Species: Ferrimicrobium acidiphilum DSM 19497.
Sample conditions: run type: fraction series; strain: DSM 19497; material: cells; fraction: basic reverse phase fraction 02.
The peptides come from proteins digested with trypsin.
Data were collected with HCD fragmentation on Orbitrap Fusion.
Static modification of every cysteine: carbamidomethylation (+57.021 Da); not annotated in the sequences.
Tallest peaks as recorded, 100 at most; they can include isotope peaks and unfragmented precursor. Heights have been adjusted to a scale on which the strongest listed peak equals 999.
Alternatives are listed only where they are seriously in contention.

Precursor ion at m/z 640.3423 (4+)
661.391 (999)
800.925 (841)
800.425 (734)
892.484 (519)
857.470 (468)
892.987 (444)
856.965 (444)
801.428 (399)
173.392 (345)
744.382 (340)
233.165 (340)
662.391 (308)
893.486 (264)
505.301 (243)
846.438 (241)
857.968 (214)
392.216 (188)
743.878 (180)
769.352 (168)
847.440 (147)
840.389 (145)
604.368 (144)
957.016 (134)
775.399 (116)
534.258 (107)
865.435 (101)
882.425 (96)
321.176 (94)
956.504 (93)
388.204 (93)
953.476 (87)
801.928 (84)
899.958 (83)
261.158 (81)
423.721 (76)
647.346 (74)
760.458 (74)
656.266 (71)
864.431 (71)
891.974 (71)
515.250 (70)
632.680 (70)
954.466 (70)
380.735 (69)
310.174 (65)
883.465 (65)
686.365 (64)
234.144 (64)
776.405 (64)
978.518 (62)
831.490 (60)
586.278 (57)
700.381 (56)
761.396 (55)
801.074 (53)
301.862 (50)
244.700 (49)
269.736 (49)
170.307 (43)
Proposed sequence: FIADSLQAIIDRDGPDAVGVIASSK (confidence 0.99)
PTMs: none | Theoretical neutral mass: 2557.3388 Da | Error: +0.5 ppm | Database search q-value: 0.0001 | Protein match: Putative formate dehydrogenase (FEAC_13830, A0A0D8FUU6)
Peak labels:
a2 233.17
y2 234.14
b2 261.16
y3 321.18
y8^2 380.74
y4 392.22
y5 505.30
b5 534.26
y6 604.37
b6 647.35
y7 661.39
y7+i 662.39
y14^2 686.37
y15^2 743.88
y8 760.46
b7 775.40
b7+i 776.41
y16^2 800.43
y16^2+i 800.93
y16^2+2i 801.43
y16^2+3i 801.93
y9 831.49
b8 846.44
b8+i 847.44
y17^2 856.97
y17^2+i 857.47
y17^2+2i 857.97
b16^2 864.43
y18-H2O^2 883.47
y18^2 892.48
y18^2+i 892.99
y18^2+2i 893.49
b17^2 899.96
y19^2 956.50